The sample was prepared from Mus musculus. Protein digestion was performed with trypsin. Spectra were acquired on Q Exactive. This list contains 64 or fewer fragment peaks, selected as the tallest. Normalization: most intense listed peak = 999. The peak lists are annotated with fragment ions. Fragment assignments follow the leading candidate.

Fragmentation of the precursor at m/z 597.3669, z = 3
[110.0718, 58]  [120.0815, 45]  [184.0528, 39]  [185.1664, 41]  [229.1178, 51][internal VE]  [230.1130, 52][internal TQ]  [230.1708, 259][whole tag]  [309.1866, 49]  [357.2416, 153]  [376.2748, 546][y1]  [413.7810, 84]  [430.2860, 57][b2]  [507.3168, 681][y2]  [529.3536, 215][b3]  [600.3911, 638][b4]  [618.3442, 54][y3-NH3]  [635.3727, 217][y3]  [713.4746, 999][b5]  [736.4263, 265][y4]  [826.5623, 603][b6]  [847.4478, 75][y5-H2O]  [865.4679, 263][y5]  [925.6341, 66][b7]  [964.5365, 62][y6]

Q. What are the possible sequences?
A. [TMT6plex]-SLVALLVETQMK[TMT6plex] (very high)

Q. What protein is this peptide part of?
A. SWI/SNF complex subunit SMARCC1 (Smarcc1, P97496), residues 893 to 904 (not unique: other genes encoding it, 1).

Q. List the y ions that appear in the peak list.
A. y1, y2, y3, y4, y5 and y6.